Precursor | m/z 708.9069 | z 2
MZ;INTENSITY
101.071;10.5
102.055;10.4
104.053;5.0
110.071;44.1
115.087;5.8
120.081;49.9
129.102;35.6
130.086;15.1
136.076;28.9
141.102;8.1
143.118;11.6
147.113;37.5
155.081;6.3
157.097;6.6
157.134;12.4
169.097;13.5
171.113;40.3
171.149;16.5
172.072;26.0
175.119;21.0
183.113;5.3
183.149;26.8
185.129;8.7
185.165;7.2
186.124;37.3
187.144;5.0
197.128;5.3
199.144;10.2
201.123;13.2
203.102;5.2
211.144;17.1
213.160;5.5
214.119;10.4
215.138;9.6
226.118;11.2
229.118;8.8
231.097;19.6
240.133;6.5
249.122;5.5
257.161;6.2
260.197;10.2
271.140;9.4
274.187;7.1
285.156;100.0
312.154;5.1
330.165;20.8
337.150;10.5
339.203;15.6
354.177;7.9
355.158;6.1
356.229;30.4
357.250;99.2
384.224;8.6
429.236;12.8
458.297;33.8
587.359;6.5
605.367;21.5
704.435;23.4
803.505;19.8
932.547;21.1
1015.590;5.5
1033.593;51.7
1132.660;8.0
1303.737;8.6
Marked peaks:
147.113: y1 +K
260.197: y2 +I
357.250: y3 +P
458.297: y4 +T
605.367: y5 +F
704.435: y6 +V
803.505: y7 +V
932.547: y8 +E
1033.593: y9 +T
1132.660: y10 +V
1303.737: y12 +GN
171.113: b2 +IG
285.156: b3 +N
384.224: b4 +V
129.102: y1-H2O
130.086: y1-NH3
587.359: y5-H2O
1015.590: y9-H2O
143.118: a2
257.161: a3
356.229: a4
171.149: internal VV-CO
172.072: internal GN
183.113: internal VT-H2O
183.149: internal PI-CO
186.124: internal NV-CO
199.144: internal VV
201.123: internal VT
203.102: internal TE-CO
211.144: internal PI
214.119: internal NV
229.118: internal EV
231.097: internal TE
249.122: internal FT
271.140: internal GNV
312.154: internal VTE-H2O
330.165: internal VTE
429.236: internal VTEV
102.055: imm E
120.081: imm F
Proposed sequence: IGNVTEVVFTPIK
ID confidence: 99%
Chemical formula: C66H109N15O19
Calculated monoisotopic mass: 1415.8024 Da
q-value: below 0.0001
Precursor neutral mass: 1415.799 Da

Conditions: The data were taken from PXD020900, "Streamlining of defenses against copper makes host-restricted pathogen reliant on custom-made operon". Biological source: Bordetella bronchiseptica. The sample: material: cells; medium: Stainer-Scholte medium. Enzymatic digestion was performed using trypsin. MS/MS acquired on Q Exactive.